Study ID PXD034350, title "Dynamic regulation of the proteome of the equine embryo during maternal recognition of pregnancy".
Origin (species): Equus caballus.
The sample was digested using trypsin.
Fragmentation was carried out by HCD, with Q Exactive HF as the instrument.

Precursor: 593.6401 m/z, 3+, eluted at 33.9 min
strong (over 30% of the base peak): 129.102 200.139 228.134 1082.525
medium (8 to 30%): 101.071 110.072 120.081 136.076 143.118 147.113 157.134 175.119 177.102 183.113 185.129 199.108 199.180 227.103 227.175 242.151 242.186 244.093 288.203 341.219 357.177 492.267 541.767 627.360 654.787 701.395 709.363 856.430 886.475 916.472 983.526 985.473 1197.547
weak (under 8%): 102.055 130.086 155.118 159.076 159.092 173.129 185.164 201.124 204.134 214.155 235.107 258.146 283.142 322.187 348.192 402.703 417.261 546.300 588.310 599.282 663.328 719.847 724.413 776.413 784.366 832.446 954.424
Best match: [Carbamidomethyl]-VAILQDPEFYENRK
Confidence: more likely than not, 70%
Neutral mass: 1777.898 Da
Peaks accounted for:
* 147.113 = y1
* 417.261 = y3
* 546.300 = y4
* 709.363 = y5
* 856.430 = y6
* 985.473 = y7
* 1082.525 = y8
* 541.767 = y8++
* 1197.547 = y9
* 599.282 = y9++
* 719.847 = y11++
* 228.134 = b2
* 341.219 = b3
* 130.086 = y1-NH3
* 129.102 = a1
* 200.139 = a2
* 157.134 = internal AI-CO
* 185.129 = internal AI
* 199.108 = internal PE-CO
* 199.180 = internal IL-CO
* 214.155 = internal LQ-CO
* 227.103 = internal PE
* 227.175 = internal IL
* 242.151 = internal LQ
* 244.093 = internal QD
* 357.177 = internal LQD
* 101.071 = immonium Q
* 102.055 = immonium E
* 120.081 = immonium F
* 136.076 = immonium Y